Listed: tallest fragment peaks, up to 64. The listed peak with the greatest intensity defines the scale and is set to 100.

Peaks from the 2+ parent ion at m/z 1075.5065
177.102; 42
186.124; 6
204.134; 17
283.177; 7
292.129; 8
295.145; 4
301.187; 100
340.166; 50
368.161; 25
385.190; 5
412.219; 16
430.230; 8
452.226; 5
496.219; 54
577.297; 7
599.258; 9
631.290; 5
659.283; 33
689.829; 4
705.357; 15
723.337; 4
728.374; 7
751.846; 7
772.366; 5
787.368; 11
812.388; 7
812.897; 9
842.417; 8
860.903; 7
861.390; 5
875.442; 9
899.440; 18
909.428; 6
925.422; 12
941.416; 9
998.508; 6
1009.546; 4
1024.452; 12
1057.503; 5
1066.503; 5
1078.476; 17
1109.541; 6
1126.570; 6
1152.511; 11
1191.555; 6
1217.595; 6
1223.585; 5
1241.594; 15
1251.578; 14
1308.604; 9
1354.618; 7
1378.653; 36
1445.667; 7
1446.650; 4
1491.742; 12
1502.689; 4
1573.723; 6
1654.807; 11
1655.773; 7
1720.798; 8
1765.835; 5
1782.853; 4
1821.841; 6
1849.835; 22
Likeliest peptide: [+57.0215]-FYQYIHDQVGHGAFEPGK, probability 55%
Precursor neutral mass: 2148.998 Da
Fragment ions: 177.10 a1, 186.12 y2-H2O, 204.13 y2, 283.18 y3-H2O, 292.13 internal YQ, 301.19 y3, 340.17 a2, 368.16 b2, 412.22 y4-H2O, 430.23 y4, 496.22 b3, 577.30 y5, 631.29 a4, 659.28 b4, 689.83 y13(2+), 705.36 y7, 723.34 b11(2+), 751.85 b12(2+), 772.37 b5, 787.37 b13(2+), 842.42 y8, 860.90 b14(2+), 899.44 y9, 909.43 b6, 925.42 b15(2+), 998.51 y10, 1024.45 b7, 1066.50 parent-H2O(2+), 1109.54 y11-NH3, 1126.57 y11, 1152.51 b8, 1223.59 y12-H2O, 1241.59 y12, 1251.58 b9, 1308.60 b10, 1378.65 y13, 1445.67 b11, 1491.74 y14, 1502.69 b12, 1573.72 b13, 1654.81 y15, 1720.80 b14, 1765.84 y16-NH3, 1782.85 y16, 1821.84 a15, 1849.84 b15

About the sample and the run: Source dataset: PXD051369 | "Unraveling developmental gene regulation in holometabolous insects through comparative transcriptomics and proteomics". Sample source (organism): Bombyx mori. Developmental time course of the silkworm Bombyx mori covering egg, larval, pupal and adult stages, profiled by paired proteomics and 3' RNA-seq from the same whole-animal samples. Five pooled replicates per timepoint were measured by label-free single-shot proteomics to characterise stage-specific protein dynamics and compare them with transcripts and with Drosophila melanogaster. Sample conditions: material: whole animal; time: egg, freshly laid (white); stage: egg. Digested with trypsin. Run on Orbitrap Exploris 480, fragmented with HCD.